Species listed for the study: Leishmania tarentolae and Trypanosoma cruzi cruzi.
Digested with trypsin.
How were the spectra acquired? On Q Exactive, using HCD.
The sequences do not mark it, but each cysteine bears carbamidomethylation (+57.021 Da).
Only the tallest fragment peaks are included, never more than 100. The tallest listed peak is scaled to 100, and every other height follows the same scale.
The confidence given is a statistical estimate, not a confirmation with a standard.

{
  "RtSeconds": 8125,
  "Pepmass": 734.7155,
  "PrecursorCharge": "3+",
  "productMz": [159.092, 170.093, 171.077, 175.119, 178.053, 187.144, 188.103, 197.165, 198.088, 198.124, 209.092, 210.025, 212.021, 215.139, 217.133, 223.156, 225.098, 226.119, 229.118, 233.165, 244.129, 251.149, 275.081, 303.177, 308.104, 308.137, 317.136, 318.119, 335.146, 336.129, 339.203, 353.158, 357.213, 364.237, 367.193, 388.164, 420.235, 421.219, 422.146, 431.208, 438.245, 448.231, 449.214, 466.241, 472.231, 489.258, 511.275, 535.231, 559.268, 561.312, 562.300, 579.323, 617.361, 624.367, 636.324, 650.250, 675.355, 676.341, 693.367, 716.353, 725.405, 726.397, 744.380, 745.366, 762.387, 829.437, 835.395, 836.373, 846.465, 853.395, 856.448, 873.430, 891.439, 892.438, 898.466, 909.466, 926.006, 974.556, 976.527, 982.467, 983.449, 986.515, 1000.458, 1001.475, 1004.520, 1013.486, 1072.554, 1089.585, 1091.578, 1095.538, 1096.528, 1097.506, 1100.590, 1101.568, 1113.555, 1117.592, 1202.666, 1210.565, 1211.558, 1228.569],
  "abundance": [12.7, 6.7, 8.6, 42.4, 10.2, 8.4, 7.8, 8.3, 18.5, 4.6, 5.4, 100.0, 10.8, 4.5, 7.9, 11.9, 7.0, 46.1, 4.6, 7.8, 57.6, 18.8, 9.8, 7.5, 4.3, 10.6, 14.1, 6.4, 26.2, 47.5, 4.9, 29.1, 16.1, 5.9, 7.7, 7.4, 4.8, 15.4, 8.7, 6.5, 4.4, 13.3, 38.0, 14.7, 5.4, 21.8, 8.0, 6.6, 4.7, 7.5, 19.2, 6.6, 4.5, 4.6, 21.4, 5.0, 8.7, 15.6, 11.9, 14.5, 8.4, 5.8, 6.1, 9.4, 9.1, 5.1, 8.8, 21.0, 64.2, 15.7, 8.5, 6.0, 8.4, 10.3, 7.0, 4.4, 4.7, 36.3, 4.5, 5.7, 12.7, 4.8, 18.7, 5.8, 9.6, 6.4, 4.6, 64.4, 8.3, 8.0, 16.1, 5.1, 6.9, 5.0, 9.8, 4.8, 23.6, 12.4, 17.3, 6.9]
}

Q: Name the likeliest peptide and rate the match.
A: QSHLLNCFIDKLPFWQR [0.99]

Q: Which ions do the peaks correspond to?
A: 1089.585: y8; 846.465: y6; 244.129: internal DK; 336.129: b3-NH3; 175.119: y1; 449.214: b4-NH3; 974.556: y7; 353.158: b3; 335.146: b3-H2O; 1202.666: y9; 489.258: y3; 636.324: y4; 836.373: b7-NH3; 562.300: b5-NH3; 251.149: internal HL; 1000.458: b8; 198.088: b2-H2O; 1211.558: b10-NH3; 357.213: internal IDK; 1096.528: b9-NH3; 853.395: b7; 676.341: b6-NH3; 466.241: b4; 716.353: y5-NH3; 448.231: b4-H2O; 159.092: imm. W; 983.449: b8-NH3; 1210.565: b10-H2O; 223.156: internal HL-CO; 693.367: b6; 1113.555: b9; 275.081: internal NC; 835.395: b7-H2O; 675.355: b6-H2O; 422.146: internal NCF; 1095.538: b9-H2O; 188.103: a2; 367.193: y5 2+; 561.312: b5-H2O; 303.177: y2; 388.164: internal LNC; 225.098: internal SH; 1228.569: b10; 579.323: b5; 535.231: internal LNCF; 431.208: internal PFW; 364.237: internal HLL; 982.467: b8-H2O; 472.231: y3-NH3; 829.437: y6-NH3; 1101.568: precursor 2+; 559.268: internal PFWQ; 229.118: internal ID; 1072.554: y8-NH3; 438.245: a4; 308.104: internal CF

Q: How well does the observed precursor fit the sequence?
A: A theoretical m/z of 734.7141 puts the error at +1.9 ppm.

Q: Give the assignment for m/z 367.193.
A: m/z 367.193 is assigned as y5 2+, that is, the last 5 residues (PFWQR), charge 2+.